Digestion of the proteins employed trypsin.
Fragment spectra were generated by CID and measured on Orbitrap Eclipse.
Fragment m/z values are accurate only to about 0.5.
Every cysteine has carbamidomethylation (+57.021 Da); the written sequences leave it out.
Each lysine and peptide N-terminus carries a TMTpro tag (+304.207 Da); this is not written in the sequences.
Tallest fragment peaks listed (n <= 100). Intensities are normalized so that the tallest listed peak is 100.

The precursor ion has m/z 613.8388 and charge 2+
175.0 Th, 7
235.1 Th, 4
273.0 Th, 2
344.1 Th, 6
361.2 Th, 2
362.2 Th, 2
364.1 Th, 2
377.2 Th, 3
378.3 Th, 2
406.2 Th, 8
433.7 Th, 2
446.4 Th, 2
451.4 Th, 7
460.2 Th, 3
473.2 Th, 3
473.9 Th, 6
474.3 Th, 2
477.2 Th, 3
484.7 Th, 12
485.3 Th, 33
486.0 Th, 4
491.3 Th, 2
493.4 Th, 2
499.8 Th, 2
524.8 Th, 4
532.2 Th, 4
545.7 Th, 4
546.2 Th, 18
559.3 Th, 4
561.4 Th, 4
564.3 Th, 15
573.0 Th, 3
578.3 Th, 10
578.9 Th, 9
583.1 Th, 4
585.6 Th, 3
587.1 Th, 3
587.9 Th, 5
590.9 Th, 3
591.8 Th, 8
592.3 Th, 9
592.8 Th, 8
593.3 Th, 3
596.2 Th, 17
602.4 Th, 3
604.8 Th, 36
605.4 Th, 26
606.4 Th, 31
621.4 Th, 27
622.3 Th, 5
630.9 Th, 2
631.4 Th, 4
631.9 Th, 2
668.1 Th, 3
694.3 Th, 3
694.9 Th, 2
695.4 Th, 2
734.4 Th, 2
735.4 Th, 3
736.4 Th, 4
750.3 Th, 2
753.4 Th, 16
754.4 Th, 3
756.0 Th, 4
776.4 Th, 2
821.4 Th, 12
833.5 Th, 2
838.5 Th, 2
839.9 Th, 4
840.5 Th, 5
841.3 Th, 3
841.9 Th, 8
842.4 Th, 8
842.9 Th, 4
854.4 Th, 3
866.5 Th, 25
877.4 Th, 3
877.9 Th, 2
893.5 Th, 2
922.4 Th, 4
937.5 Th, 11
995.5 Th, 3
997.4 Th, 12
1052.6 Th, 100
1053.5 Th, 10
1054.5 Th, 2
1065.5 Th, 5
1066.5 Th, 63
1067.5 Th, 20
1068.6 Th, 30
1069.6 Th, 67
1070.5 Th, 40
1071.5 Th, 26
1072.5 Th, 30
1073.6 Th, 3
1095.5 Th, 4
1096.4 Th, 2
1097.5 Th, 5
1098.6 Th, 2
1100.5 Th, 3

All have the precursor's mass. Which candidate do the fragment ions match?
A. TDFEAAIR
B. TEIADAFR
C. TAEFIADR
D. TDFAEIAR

TAEFIADR, choice C.

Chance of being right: 99%
Peak annotations:
- 175.0: y1
- 361.2: y3
- 621.4: y5
- 750.3: y6
- 821.4: y7
- 406.2: b1
- 477.2: b2
- 606.4: b3
- 753.4: b4
- 866.5: b5
- 937.5: b6
- 1052.6: b7
- 344.1: y3-NH3
- 735.4: b4-H2O
- 578.3: a3
- 604.8: parent-H2O²⁺
- 622.3: y5 iso1
- 754.4: b4 iso1
- 1053.5: b7 iso1